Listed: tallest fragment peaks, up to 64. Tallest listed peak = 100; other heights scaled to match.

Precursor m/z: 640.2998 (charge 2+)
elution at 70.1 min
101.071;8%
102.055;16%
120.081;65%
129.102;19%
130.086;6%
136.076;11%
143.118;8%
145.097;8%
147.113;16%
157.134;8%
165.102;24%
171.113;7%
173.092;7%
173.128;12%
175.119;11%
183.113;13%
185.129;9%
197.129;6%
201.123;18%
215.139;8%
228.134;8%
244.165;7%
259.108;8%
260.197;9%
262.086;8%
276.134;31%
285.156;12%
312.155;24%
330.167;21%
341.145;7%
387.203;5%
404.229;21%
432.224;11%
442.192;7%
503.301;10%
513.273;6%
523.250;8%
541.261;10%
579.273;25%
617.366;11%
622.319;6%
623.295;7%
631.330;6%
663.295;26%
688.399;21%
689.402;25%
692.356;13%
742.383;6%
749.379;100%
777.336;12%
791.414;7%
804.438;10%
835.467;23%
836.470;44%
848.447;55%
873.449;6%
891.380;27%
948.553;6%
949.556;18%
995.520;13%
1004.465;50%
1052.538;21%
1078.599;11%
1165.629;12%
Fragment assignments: 175.119: y1 +R; 663.295: y5; 777.336: y6 +N; 891.380: y7 +N; 1004.465: y8 +L; 276.134: b2 +FQ; 259.108: b2-17; 101.071: immonium Q; 102.055: immonium E; 120.081: immonium F
ID: FQLNNPMMER, probability 0.99
Monoisotopic mass: 1278.5849 Da; Precursor mass error: +0.1 ppm; Explained intensity: 24%; Cleavages seen: 5 of 9; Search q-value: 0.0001; Neutral mass: 1278.585 Da; Residues the ladder does not order: F1-Q2, P6-E9
Likely also present: GGLGFVGISSETR, charge 2, m/z 640.34; its peaks: 228.134: b3; 285.156: b4; 432.224: b5; 579.273: y5; 692.356: y6; 749.379: y7; 848.447: y8; 995.520: y9; 1052.538: y10

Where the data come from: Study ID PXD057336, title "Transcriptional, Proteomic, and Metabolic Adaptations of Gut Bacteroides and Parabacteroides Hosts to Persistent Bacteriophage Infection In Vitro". Digestion: trypsin. Instrument: Orbitrap Exploris 480 (fragmentation by HCD).